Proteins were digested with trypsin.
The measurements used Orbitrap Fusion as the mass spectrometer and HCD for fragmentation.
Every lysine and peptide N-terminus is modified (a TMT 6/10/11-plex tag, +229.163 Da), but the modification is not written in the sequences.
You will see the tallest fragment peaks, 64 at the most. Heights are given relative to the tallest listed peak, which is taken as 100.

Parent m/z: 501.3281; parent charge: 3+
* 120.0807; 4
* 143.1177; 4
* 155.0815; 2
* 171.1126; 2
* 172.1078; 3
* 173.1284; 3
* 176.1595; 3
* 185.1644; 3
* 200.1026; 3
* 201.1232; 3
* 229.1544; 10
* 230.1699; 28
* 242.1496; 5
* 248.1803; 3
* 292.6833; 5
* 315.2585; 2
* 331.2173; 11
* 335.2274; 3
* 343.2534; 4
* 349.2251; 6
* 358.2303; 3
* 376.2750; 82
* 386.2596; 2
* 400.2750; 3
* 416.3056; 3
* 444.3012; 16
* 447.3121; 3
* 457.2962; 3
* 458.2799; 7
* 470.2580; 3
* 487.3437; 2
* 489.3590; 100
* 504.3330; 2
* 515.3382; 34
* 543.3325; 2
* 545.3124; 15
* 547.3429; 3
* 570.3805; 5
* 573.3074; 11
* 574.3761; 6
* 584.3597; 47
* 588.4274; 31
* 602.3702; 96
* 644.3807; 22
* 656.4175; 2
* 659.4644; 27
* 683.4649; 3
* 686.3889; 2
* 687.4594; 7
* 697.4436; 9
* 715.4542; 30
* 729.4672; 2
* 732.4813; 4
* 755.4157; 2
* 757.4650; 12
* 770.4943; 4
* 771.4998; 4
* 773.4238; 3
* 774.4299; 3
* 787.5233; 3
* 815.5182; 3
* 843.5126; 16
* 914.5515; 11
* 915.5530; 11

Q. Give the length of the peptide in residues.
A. 10 residues in total.

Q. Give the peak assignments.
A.
* 143.1177 = int. AV-CO
* 171.1126 = int. AV
* 172.1078 = int. QA-CO
* 173.1284 = int. SL-CO
* 200.1026 = int. QA
* 201.1232 = int. SL
* 230.1699 = whole tag
* 242.1496 = int. LQ
* 331.2173 = b1+
* 376.2750 = y1+
* 416.3056 = a2+
* 444.3012 = b2+
* 487.3437 = a3+
* 489.3590 = y2+
* 515.3382 = b3+
* 574.3761 = a4+
* 584.3597 = b4-H2O+
* 588.4274 = y3+
* 602.3702 = b4+
* 659.4644 = y4+
* 687.4594 = a5+
* 697.4436 = b5-H2O+
* 715.4542 = b5+
* 770.4943 = y5-NH3+
* 787.5233 = y5+
* 815.5182 = a6+
* 843.5126 = b6+
* 914.5515 = b7+
* 915.5530 = b7+ 13C

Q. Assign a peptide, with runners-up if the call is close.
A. TIASLQAVIK
Confidence: 99%

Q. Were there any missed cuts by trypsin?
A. None.

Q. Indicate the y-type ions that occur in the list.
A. y1, y2, y3, y4 and y5.